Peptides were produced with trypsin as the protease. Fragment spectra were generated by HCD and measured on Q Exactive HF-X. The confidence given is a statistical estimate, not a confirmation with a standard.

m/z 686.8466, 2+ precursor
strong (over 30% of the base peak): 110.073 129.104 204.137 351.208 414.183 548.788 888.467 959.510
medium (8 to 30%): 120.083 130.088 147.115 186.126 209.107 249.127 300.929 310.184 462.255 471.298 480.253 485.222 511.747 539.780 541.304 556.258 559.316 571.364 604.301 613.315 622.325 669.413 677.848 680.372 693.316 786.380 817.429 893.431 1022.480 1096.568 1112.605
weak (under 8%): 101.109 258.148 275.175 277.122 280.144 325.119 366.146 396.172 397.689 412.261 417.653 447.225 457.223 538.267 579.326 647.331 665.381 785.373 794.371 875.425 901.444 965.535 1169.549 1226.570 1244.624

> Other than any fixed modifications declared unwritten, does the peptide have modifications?
Negative.

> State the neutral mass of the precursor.
Subtract 1.00728 from the m/z and multiply the result by 2: 1371.679 Da.

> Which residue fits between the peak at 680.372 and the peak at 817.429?
Peak-to-peak difference 137.057; matches histidine (H), residue mass 137.059.

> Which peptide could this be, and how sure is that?
FEHAAHTVEFGK
Conf.: 99%

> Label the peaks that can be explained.
101.109  K immonium
110.073  H immonium
120.083  F immonium
129.104  y1-H2O
130.088  y1-NH3
147.115  y1
186.126  y2-H2O
204.137  y2
209.107  int(HA)
249.127  a2
277.122  b2
280.144  int(HAA)
351.208  y3
396.172  b3-H2O
397.689  b7++
414.183  b3
447.225  b8++
457.223  a4
480.253  y4
485.222  b4
511.747  b9++
539.780  y10-H2O++
548.788  y10++
556.258  b5
579.326  y5
604.301  y11-H2O++
613.315  y11++
677.848  precursor-H2O++
680.372  y6
693.316  b6
794.371  b7
817.429  y7
875.425  b8-H2O
888.467  y8
893.431  b8
959.510  y9
1022.480  b9
1096.568  y10
1169.549  b10
1226.570  b11